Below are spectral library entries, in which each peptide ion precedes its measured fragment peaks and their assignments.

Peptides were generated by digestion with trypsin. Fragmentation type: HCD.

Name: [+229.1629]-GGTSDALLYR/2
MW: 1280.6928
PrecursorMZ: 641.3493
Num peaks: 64
110.070 5
112.086 6 immonium R-NH3
116.070 6
136.075 37 immonium Y
157.107 3 y1-H2O
157.132 4 AL-CO internal
158.091 14 y1-NH3
169.096 4
175.118 54 y1
185.127 5 AL internal
186.151 4
188.158 5
206.091 11
230.169 43 intact tag
248.179 4
249.158 10 LY-CO internal
259.194 3 a1
261.172 29
275.170 43
277.153 4 LY internal
287.190 8 b1
298.210 4 ALL internal
321.154 21 y2-NH3
323.695 5
338.180 10 y2
376.273 10
391.229 20
405.226 10
417.263 6 a3
434.237 9 y3-NH3
445.258 6 b3
451.264 5 y3
489.270 5
504.330 6
521.337 9
532.288 6 b4
549.333 6
564.345 4 y4
575.331 8
619.335 4
633.374 7
635.383 67 y5
646.315 4
647.315 100 b5
674.311 3
690.357 9 a6
718.351 95 b6
730.423 13
750.406 5 y6
803.439 19 a7
831.434 64 b7
837.441 6 y7
916.522 4 a8
938.490 4 y8
944.516 18 b8
995.507 4 y9
1052.530 12
1082.552 3
1106.544 8
1107.542 8
1109.548 9
1123.564 13
1124.565 53
1126.575 29
Confidence in the match: 99%

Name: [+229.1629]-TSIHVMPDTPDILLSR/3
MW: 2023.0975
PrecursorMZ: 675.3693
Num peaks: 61
110.070 100 immonium H
167.091 1
175.118 4 y1
185.091 2 PD-CO internal
211.118 1
213.086 10 PD internal
230.169 6 intact tag
239.113 1
245.123 1 y2-NH3
248.179 11
252.107 3
262.149 1 y2
296.122 1 PDT-H2O internal
303.221 1 a1
312.703 2
314.133 4 PDT internal
320.700 2
326.169 4 PDI internal
331.216 3 b1
334.698 28 b4²⁺
353.155 1
375.233 1 y3
384.232 3 b5²⁺
400.237 1 b2-H2O
418.247 13 b2
439.252 2 PDIL internal
488.316 2 y4
489.284 3
501.319 1
503.336 12 a3
513.320 3 b3-H2O
526.210 1 PDTPD internal
531.330 46 b3
574.371 2
601.399 13 y5
602.366 6
640.393 5 a4
668.388 16 b4
701.434 4
709.395 11
716.426 3 y6
737.405 1
737.906 16
739.457 1 a5
767.455 3 b5
773.442 13
786.943 1
787.440 10
813.476 8 y7
814.470 3
815.954 5
823.965 4
828.957 11
837.962 7
870.498 4 a6
898.494 1 b6
914.523 10 y8
929.543 4
1029.549 4 y9
1126.601 11 y10
1257.644 2 y11
Confidence in the match: 99%

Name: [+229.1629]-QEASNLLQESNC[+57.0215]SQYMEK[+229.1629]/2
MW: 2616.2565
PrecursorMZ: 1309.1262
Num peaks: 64
136.075 6 immonium Y
145.528 4
175.118 6
176.159 4
188.159 5
212.102 6
230.169 66 intact tag
330.232 4 a1
344.211 5
358.226 8 b1
359.211 7
375.164 9
376.273 35 y1
447.311 6
458.254 6
458.280 5
459.236 8
459.278 4 a2
474.233 5
487.269 11 b2
489.356 7
504.332 4
515.298 9
558.306 5 b3
560.392 6
574.262 13
586.337 10
593.321 4
614.366 12
621.317 5
636.356 5 y3
645.337 4 b4
672.418 18
730.383 9
758.376 5
759.378 16 b5
777.429 6
778.432 9
792.424 7
799.421 6 y4
802.371 39
845.411 18
868.929 38
872.460 11 b6
880.977 25
906.468 15
907.471 18
918.476 4
935.486 100
951.537 5
976.454 10
977.519 9
978.509 10
985.541 7 b7
1089.538 7
1090.595 5
1091.595 8
1108.659 5
1163.604 6
1291.731 9
1301.141 6
1375.620 4 y9
1736.851 29
1760.939 8
Confidence in the match: 99%

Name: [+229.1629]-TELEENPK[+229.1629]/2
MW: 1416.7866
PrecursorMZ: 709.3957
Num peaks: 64
110.070 37
112.086 5
136.075 17
155.092 8
156.076 6
158.091 15
167.080 6
173.148 5
175.118 100
176.158 6
185.091 17
188.158 6
230.169 61 intact tag
237.133 11
241.080 10
252.144 23
262.149 13
271.174 5
278.123 6
280.164 12
295.149 39
298.174 23
303.221 8 a1
312.176 12
331.216 13 b1
369.247 7
370.251 8
376.273 14 y1
394.217 9
395.220 12
397.242 8
398.245 11
422.153 7
432.263 9 a2
460.257 29 b2
473.325 60 y2
481.778 6
507.308 16
535.302 20
545.345 5 a3
552.333 6
553.313 7
573.340 16 b3
587.367 14 y3
649.381 17
674.382 11
679.402 7
691.402 34
692.386 52
700.396 11 precursor-H2O²⁺
700.884 6 precursor-NH3²⁺
702.380 26 b4
716.409 12 y4
803.428 9 a5
831.422 30 b5
845.450 8 y5
917.470 11 a6
945.465 35 b6
958.533 9 y6
1087.576 6 y7
1188.622 7
1259.659 7
1260.658 27
1262.667 16
Confidence in the match: 99%